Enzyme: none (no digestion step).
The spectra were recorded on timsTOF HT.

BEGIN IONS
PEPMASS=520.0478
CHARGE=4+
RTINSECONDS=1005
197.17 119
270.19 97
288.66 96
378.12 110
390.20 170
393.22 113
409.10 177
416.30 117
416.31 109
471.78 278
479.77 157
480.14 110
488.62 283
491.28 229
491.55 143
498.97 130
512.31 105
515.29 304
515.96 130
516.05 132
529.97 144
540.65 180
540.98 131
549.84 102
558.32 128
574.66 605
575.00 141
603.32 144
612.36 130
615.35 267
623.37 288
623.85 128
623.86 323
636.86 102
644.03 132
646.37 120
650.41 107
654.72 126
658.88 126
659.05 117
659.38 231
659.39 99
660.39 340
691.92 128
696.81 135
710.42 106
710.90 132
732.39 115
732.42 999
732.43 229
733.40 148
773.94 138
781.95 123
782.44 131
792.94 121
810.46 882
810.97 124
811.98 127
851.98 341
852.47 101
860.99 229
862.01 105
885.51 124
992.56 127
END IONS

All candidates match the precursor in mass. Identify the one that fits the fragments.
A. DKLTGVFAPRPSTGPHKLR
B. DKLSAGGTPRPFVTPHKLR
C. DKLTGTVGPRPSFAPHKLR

The answer is DKLTGVFAPRPSTGPHKLR, option A. Matched ions (b and y): 12 for A, 6 for B and 7 for C.

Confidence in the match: 99%
Matched peaks: 732.42 -> y13++, 810.46 -> y15++, 851.98 -> y16-H2O++, 515.29 -> b5, 623.37 -> y11++, 488.62 -> y13+++, 860.99 -> y16++, 992.56 -> y9, 654.72 -> y18+++, 658.88 -> y12++, 781.95 -> y14++, 416.30 -> y3, 650.41 -> y5, 852.47 -> y16-NH3++